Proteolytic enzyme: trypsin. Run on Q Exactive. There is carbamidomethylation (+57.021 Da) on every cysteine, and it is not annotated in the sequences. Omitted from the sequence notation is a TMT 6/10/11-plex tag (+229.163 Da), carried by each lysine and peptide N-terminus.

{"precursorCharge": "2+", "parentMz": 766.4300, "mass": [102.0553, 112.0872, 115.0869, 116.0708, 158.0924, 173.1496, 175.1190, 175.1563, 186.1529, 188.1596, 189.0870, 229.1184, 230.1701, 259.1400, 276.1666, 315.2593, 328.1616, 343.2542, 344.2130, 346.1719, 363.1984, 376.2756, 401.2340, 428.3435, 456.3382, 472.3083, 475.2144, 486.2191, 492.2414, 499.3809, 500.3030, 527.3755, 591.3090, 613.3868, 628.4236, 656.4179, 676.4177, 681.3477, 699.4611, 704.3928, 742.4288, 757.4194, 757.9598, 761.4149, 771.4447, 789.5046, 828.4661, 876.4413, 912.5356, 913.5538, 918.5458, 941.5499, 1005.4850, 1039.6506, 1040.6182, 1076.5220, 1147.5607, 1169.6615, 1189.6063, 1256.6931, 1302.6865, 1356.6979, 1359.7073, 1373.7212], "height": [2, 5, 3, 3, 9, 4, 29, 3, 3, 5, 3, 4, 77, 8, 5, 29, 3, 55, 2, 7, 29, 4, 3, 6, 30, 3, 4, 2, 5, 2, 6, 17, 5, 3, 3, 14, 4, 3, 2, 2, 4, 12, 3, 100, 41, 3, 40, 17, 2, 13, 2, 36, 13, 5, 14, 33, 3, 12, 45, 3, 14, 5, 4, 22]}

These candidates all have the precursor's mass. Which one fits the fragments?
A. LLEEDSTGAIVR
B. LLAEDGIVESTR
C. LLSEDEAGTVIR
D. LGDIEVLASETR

B. The b and y ions that match come to 5 for A, 21 for B, 5 for C and 8 for D.

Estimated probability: 0.99
Marked peaks: y1+ 175.12; y2+ 276.17; y3+ 363.20; y4+ 492.24; y5+ 591.31; y6+ 704.39; y7+ 761.41; y8+ 876.44; y9+ 1005.49; y10+ 1076.52; y11+ 1189.61; b1+ 343.25; b2+ 456.34; b3+ 527.38; b4+ 656.42; b5+ 771.44; b6+ 828.47; b7+ 941.55; b8+ 1040.62; b9+ 1169.66; b10+ 1256.69; y1-NH3+ 158.09; y2-NH3+ 259.14; y3-NH3+ 346.17; y4-NH3+ 475.21; a1+ 315.26; a2+ 428.34; a3+ 499.38; a4+ 628.42; a7+ 913.55; prec-H2O++ 757.42; int. ST 189.09; int. VE 229.12; E immonium 102.06; R-NH3 immonium 112.09; cleaved tag 230.17